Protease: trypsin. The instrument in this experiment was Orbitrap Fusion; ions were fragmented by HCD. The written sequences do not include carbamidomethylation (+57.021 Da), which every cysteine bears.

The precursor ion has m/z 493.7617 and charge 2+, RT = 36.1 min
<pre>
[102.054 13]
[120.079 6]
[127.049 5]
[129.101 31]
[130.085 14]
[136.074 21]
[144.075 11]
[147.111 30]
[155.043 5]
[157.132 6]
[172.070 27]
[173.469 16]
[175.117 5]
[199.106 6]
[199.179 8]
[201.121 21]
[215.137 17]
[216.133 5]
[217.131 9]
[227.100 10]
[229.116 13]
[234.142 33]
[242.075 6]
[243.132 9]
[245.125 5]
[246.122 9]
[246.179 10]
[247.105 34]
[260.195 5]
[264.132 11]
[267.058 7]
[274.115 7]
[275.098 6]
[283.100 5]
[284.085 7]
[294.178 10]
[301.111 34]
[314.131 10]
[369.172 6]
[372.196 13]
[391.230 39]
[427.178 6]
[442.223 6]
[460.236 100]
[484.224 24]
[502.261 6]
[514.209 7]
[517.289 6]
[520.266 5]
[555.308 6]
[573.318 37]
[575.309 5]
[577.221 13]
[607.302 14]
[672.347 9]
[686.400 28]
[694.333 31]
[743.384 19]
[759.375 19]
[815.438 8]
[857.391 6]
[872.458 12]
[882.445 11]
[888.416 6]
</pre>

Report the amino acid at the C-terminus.
K = lysine.

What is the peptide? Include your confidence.
NGEILPESK
Conf.: high

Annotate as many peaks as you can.
y1 147.11, y2 234.14, y4 460.24, y5 573.32, y6 686.40, y7 815.44, y8 872.46, b2 172.07, b3 301.11, y1-H2O 129.10, y1-NH3 130.09, y2-H2O 216.13, y4-H2O 442.22, y5-H2O 555.31, b2-NH3 155.04, b3-H2O 283.10, b3-NH3 284.09, b6-NH3 607.30, a2 144.08, int PE-CO 199.11, int EI-CO 215.14, int PE 227.10, int EI 243.13, int PES 314.13, Imm-E 102.05
Probably mixed in: QYSSEPFK, charge 2, m/z 493.24; its peaks: y2 294.18, y3 391.23, y4 520.27, y6 694.33, y7 857.39